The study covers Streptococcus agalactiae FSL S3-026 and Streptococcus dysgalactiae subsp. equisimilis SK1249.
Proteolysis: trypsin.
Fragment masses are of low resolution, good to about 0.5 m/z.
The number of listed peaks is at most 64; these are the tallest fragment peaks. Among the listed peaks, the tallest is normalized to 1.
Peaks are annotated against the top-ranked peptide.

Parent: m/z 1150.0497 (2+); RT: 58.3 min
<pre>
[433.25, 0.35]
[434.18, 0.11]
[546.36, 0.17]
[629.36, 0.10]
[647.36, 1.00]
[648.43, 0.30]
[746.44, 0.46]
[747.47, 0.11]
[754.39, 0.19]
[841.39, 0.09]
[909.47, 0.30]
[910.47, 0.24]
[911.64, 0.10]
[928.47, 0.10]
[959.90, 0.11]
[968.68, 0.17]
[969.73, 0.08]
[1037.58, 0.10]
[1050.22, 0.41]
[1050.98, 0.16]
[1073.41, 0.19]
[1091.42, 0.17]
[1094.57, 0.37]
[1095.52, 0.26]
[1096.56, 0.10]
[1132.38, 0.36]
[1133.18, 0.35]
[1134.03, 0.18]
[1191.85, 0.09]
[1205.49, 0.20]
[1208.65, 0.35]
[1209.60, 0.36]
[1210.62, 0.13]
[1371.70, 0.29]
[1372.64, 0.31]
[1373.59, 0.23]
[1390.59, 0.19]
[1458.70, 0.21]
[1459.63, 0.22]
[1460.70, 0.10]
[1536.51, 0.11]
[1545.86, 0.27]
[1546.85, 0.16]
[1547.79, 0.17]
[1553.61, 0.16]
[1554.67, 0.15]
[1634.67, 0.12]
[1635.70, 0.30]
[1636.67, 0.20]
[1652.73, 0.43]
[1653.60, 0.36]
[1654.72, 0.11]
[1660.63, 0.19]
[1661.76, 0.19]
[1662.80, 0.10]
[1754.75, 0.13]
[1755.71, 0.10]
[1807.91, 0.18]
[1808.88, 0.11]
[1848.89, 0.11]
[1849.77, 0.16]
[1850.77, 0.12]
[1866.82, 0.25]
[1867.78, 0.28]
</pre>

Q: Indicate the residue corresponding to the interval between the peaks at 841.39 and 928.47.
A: Subtraction gives 87.08, which matches the residue mass of serine (S) (87.03).

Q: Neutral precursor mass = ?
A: (m/z − 1.00728) × 2 = 2298.085 Da.

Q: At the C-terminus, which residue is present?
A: K, lysine.

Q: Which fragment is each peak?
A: y5+ (433.25), y6+ +L (546.36), y7+ +T (647.36), y8+ +V (746.44), y9+ +Y (909.47), y10+ +Q (1037.58), y11+ +G (1094.57), y12+ +N (1208.65), y13+ +Y (1371.70), y14+ +S (1458.70), y15+ +S (1545.86), y17+ +FD (1807.91), y18++ +Q (968.68), y19++ +Y (1050.22), b6+ (754.39), b7+ +S (841.39), b8+ +S (928.47), b9+ +Y (1091.42), b10+ +N (1205.49), b12+ +GQ (1390.59), b13+ +Y (1553.61), b14+ +V (1652.73), b16+ +TL (1866.82), y7-H2O+ (629.36), b9-H2O+ (1073.41), b12-H2O+ (1372.64), b14-H2O+ (1634.67), b14-NH3+ (1635.70), b16-H2O+ (1848.89), b16-NH3+ (1849.77), y5+ isotope (434.18), y7+ isotope (648.43), y8+ isotope (747.47), y11+ isotope (1095.52), y14+ isotope (1459.63), y15+ isotope (1546.85), b13+ isotope (1554.67), b14-NH3+ isotope (1636.67), b14+ isotope (1653.60), y17+ isotope (1808.88), b16-NH3+ isotope (1850.77), b16+ isotope (1867.78)

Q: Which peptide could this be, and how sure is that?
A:
1. VTYQFDSSYNGQYVTLGTAGK - 0.99

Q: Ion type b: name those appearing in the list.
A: b6, b7, b8, b9, b10, b12, b13, b14 and b16.